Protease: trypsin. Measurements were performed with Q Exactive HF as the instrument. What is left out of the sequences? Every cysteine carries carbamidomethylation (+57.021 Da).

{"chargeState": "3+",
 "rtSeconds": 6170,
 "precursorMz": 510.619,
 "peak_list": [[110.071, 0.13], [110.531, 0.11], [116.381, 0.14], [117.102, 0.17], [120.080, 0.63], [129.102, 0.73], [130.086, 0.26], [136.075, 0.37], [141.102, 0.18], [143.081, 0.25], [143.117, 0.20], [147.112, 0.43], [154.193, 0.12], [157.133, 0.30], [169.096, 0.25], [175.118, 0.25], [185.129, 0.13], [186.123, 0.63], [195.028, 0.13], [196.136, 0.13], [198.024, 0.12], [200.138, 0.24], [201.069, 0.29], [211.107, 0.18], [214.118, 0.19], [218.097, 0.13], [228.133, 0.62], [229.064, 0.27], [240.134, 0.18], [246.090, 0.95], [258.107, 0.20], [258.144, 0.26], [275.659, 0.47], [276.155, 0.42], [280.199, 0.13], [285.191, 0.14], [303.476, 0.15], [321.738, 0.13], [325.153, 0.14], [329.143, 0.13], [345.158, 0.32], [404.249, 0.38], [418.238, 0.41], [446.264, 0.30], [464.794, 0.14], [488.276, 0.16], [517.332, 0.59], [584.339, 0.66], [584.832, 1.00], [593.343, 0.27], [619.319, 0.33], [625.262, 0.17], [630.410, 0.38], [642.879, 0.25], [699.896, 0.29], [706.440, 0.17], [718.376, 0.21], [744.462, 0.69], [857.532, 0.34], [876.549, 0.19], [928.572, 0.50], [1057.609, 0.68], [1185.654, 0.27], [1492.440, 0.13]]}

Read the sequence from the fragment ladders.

Precursor (3+) at m/z 510.619: neutral mass 1528.835 Da.

y series, reading in from the C-terminus, initial value water plus a proton (19.018):
y1 147.112: +128.094 = K
y2 276.155: +129.043 = E
y3 404.249: +128.094 = K
y4 517.332: +113.083 = L/I
y5 630.410: +113.078 = L/I
y6 744.462: +114.052 = N
y7 857.532: +113.070 = L/I
y8 928.572: +71.040 = A
y9 1057.609: +129.037 = E
Remainder from the last y ion to MH+: 472.23 = an open gap

The b ladder begins at 1.007 (a proton) and is read from the N-terminus:
b2 246.090: +245.083 = maybe M + N; order not shown
b3 345.158: +99.068 = V

Between the cleavages of b 345.158 and y 1057.609, by the precursor mass: 128.08 = Q

Sequence with mass gaps: (245.083 Da)VQEALNLLKEK. L stands for leucine or isoleucine, which have the same mass.

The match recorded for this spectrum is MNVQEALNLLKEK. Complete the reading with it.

Gap 245.083 -> MN (245.083)
Calculated mass 1528.828 Da; observed 1528.835 Da.

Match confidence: 99%
Peaks accounted for:
129.102,y1-H2O
130.086,y1-NH3
147.112,y1
157.133,internal AL-CO
185.129,internal AL
186.123,internal NV-CO
200.138,internal VQ-CO
214.118,internal NV
218.097,a2
228.133,internal VQ
229.064,b2-NH3
246.090,b2
258.107,internal QE
258.144,y2-H2O
276.155,y2
329.143,internal QEA
345.158,b3
404.249,y3
464.794,y8++
517.332,y4
584.339,y10-H2O++
584.832,y10-NH3++
593.343,y10++
630.410,y5
642.879,y11++
699.896,y12++
744.462,y6
857.532,y7
928.572,y8
1057.609,y9